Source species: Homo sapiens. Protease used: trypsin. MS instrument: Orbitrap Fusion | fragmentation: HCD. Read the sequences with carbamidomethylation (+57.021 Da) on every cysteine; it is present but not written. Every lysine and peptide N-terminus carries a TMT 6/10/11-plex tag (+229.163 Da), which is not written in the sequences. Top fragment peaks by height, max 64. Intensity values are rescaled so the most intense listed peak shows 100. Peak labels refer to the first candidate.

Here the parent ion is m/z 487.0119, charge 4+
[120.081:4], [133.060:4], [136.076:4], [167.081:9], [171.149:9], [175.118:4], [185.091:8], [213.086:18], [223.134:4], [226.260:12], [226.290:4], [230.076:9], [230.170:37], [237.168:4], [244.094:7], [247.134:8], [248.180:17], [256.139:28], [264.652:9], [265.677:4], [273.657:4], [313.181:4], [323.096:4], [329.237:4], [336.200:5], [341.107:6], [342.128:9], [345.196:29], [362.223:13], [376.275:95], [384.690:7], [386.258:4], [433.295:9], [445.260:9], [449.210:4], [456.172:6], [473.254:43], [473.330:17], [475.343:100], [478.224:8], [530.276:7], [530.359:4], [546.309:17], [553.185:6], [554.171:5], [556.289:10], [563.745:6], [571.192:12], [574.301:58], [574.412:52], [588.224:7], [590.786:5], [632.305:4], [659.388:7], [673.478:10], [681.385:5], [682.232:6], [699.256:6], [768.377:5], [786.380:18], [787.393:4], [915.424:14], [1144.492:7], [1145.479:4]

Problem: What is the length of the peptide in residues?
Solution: It contains 13 residues.

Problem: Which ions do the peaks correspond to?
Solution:
m/z 376.28: y1 +K
m/z 475.34: y2 +V
m/z 574.41: y3 +V
m/z 673.48: y4 +V
m/z 345.20: b1 +D
m/z 473.25: b2 +Q
m/z 574.30: b3 +T
m/z 786.38: b5 +PD
m/z 915.42: b6 +E
m/z 1144.49: b8 +ND
m/z 556.29: b3-H2O
m/z 768.38: b5-H2O
m/z 445.26: a2
m/z 546.31: a3
m/z 185.09: int(PD-CO)
m/z 213.09: int(PD)
m/z 230.08: int(ND)
m/z 244.09: int(EN)
m/z 342.13: int(PDE)
m/z 456.17: int(PDEN)
m/z 699.26: int(PDENDQ)
m/z 230.17: tag ion

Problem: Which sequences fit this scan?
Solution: DQTPDENDQVVVK
ID confidence: confident, 99%
Other contenders: -

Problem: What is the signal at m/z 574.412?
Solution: The peak at m/z 574.412 comes from y3, that is, the last 3 residues (VVK), charge 1+.

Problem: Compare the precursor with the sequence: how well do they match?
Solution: theoretical_mz=487.0124; error=-1.1 ppm.

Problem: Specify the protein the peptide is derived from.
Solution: Insulin-like growth factor 2 mRNA-binding protein 3 (IGF2BP3, O00425), residues 526 to 538.